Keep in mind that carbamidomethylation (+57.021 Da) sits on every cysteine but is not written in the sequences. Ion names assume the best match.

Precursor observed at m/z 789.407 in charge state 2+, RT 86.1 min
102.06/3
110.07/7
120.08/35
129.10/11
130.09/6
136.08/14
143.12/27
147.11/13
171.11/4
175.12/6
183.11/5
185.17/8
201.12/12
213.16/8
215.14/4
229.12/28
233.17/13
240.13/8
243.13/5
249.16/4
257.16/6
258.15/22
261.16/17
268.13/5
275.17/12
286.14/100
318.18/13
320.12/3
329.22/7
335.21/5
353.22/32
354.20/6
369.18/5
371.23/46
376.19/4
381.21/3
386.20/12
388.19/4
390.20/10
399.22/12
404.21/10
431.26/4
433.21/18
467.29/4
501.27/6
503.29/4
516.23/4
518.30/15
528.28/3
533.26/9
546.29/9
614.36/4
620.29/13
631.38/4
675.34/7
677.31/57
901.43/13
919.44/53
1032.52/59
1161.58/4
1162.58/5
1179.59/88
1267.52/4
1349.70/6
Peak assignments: 147.11 y1 +K; 275.17 y2 +Q; 404.21 y3 +E; 533.26 y4 +E; 620.29 y5 +S; 677.31 y6 +G; 919.44 y8 +EL; 1032.52 y9 +L; 1179.59 y10 +F; 1349.70 y12 +GI; 229.12 b2 +LD; 286.14 b3 +G; 399.22 b4 +I; 546.29 b5 +F; 129.10 y1-H2O; 130.09 y1-NH3; 257.16 y2-H2O; 386.20 y3-H2O; 516.23 y4-NH3; 901.43 y8-H2O; 1161.58 y10-H2O; 268.13 b3-H2O; 381.21 b4-H2O; 528.28 b5-H2O; 201.12 a2; 258.15 a3; 371.23 a4; 518.30 a5; 143.12 GI-CO internal; 171.11 GI internal; 215.14 LE-CO internal; 233.17 IF-CO internal; 243.13 LE internal; 261.16 IF internal; 318.18 GIF internal; 390.20 FLE internal; 431.26 GIFL internal; 433.21 DGIF internal; 503.29 IFLE internal; 102.06 imm. E; 120.08 imm. F; 1162.58 y10-H2O M+1
Proposed peptides:
- LDGIFLELGSEEQK: 0.99
Backbone bonds with an ion: 11 of 13
Protein match: Tetratricopeptide repeat protein 22 (TTC22, Q5TAA0)
Taxon: Homo sapiens
Observed mass: 1576.799 Da

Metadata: Sample from Homo sapiens. Recorded for this sample: material: saliva; clinical group: healthy; fraction: 1. Proteolysis was carried out with trypsin. Acquired with HCD fragmentation.